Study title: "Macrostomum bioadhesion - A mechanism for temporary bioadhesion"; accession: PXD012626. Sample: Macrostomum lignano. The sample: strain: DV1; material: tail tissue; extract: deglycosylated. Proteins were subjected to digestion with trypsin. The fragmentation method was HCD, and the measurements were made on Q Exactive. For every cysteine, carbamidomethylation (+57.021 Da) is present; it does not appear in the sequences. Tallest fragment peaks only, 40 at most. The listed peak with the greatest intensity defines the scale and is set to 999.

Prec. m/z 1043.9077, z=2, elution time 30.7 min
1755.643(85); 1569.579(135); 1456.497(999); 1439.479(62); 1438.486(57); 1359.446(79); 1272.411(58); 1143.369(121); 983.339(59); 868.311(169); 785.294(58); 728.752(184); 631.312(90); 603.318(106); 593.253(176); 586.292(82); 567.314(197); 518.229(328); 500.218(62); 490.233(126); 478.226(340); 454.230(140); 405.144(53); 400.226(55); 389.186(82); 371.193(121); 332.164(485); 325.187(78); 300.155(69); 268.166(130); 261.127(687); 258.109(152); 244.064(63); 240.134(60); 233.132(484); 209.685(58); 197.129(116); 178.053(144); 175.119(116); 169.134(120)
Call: M(+15.99)LAGELPSECDCDDSSER
Estimated probability: 99%
Next best: none in contention
Elemental formula: C79H127N23O37S3; Calculated monoisotopic mass: 2085.7925 Da; Precursor mass error: +4.0 ppm; Matched intensity: 91%; Bonds covered: 13 of 17; From protein: Uncharacterized protein (BOX15_Mlig031165g1, A0A267DNS2); Location: 69-86; Protein's organism: Macrostomum lignano; Neutral mass: 2085.801 Da; Stretches of unproven order: M1-L2, C12-D13, S15-E17
Peak identities: y1 = 175.119; b2-CH4SO = 197.129; a2 = 233.132; AGE internal = 258.109; b2 = 261.127; b3-CH4SO = 268.166; GEL internal = 300.155; b4-CH4SO = 325.187; b3 = 332.164; LAGE internal = 371.193; b4 = 389.186; b5-CH4SO = 454.230; y4 = 478.226; a5 = 490.233; b5-H2O = 500.218; b5 = 518.229; b6-CH4SO = 567.314; y5 = 593.253; a6 = 603.318; b6 = 631.312; y12²⁺ = 728.752; y13²⁺ = 785.294; y7 = 868.311; y8 = 983.339; y9 = 1143.369; y10 = 1272.411; y11 = 1359.446; y12-H2O = 1438.486; y12-NH3 = 1439.479; y12 = 1456.497; y13 = 1569.579; y15 = 1755.643